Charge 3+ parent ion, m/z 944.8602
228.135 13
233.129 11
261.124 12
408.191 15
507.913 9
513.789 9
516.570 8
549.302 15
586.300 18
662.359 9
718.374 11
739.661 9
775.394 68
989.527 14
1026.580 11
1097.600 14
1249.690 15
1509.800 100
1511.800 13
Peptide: NIMNLIDIVAIIPYFITLGTELAER
Estimated probability: 90%
Close rivals: -
Precursor mass error: +2.9 ppm | Backbone bonds with an ion: 9 of 24 | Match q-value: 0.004 | Source protein: Potassium voltage-gated channel subfamily A member 3 (Kcna3, P16390) | Protein positions: 279-303 | Stretches of unproven order: N1-I2, M3-L5, I6-V9, P13-Y14, F15-I16, T17-L18, T20-R25
Peak assignments: 1509.800 y13, 775.394 y7, 586.300 b5, 408.191 PYF internal, 1249.690 y11, 989.527 y9, 1097.600 b10, 228.135 b2, 261.124 PY internal, 233.129 PY-CO internal, 718.374 y6, 1026.580 b9

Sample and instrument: organism=Mus musculus. Enzyme used for proteolysis: trypsin. Recorded on Q Exactive.